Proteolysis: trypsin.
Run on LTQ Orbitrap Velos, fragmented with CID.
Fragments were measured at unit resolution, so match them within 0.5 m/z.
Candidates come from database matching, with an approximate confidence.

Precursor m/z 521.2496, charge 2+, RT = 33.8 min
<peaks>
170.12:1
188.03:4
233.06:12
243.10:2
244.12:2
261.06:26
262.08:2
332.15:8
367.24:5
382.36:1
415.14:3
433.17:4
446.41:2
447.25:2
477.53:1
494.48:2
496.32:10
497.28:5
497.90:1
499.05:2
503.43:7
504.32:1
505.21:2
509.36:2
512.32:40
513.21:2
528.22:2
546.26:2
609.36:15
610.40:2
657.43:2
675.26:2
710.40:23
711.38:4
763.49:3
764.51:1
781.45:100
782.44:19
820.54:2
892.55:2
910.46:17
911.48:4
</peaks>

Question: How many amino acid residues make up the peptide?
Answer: The peptide is 9 residues long.

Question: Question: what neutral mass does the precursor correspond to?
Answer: Computed: 1040.485 Da. Method: (m/z − 1.00728) × 2.

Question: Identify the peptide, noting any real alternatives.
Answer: MEATIEYGK [near certain]

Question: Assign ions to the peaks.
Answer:
| m/z | ion |
|---|---|
| 367.24 | y3+ |
| 496.32 | y4+ |
| 609.36 | y5+ |
| 710.40 | y6+ |
| 781.45 | y7+ |
| 910.46 | y8+ |
| 261.06 | b2+ |
| 332.15 | b3+ |
| 433.17 | b4+ |
| 546.26 | b5+ |
| 675.26 | b6+ |
| 763.49 | y7-H2O+ |
| 415.14 | b4-H2O+ |
| 657.43 | b6-H2O+ |
| 233.06 | a2+ |
| 512.32 | parent-H2O++ |
| 610.40 | y5+ M+1 |
| 711.38 | y6+ M+1 |
| 764.51 | y7-H2O+ M+1 |
| 782.44 | y7+ M+1 |
| 911.48 | y8+ M+1 |

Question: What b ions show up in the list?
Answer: b2, b3, b4, b5 and b6.

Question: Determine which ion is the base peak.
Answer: The ion observed at m/z 781.45 is y7+. It represents the last 7 residues (ATIEYGK), charge 1+.